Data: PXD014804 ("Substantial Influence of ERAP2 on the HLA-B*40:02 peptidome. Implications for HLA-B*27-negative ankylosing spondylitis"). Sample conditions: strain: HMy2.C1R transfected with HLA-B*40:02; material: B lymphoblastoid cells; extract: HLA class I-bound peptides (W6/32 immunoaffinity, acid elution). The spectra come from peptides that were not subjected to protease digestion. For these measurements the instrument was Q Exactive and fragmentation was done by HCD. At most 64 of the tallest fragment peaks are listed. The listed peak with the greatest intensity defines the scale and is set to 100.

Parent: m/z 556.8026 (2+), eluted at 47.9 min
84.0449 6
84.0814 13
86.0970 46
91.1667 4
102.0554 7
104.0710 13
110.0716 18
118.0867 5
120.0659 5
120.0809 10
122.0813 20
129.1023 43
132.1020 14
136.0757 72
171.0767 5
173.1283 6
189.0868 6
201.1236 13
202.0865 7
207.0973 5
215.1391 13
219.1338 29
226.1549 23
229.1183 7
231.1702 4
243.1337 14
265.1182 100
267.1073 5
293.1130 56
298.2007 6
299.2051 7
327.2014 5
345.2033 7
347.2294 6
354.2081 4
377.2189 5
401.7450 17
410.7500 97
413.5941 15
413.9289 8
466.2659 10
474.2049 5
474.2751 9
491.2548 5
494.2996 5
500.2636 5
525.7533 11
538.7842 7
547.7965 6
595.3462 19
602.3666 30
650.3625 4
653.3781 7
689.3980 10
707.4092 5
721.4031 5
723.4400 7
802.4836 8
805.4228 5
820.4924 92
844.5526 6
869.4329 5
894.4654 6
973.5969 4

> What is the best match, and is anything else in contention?
YEPKTFKSL 0.99

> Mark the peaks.
265.1182 -> a2, 410.7500 -> y7++, 820.4924 -> y7, 136.0757 -> Imm-Y, 293.1130 -> b2, 86.0970 -> Imm-L/I, 602.3666 -> int PKTFK, 219.1338 -> y2, 226.1549 -> int PK, 595.3462 -> y5, 401.7450 -> y7-H2O++, 132.1020 -> y1, 201.1236 -> y2-H2O, 84.0814 -> Imm-K-NH3, 466.2659 -> y8-H2O++, 689.3980 -> int PKTFKS, 120.0809 -> Imm-F, 802.4836 -> y7-H2O, 723.4400 -> y6, 102.0554 -> Imm-E, 547.7965 -> precursor-H2O++, 347.2294 -> y3, 84.0449 -> Imm-E-H2O, 894.4654 -> b7, 491.2548 -> b8++, 377.2189 -> int KTF, 494.2996 -> y4, 327.2014 -> int PKT

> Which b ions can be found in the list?
b2, b7 and b8.

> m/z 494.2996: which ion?
The peak at m/z 494.2996 comes from y4, that is, the last 4 residues (FKSL), charge 1+.

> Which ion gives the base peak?
Identity of m/z 265.1182: a2 - the first 2 residues (YE), charge 1+, minus CO.

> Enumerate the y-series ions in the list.
y1, y2, y3, y4, y5, y6 and y7.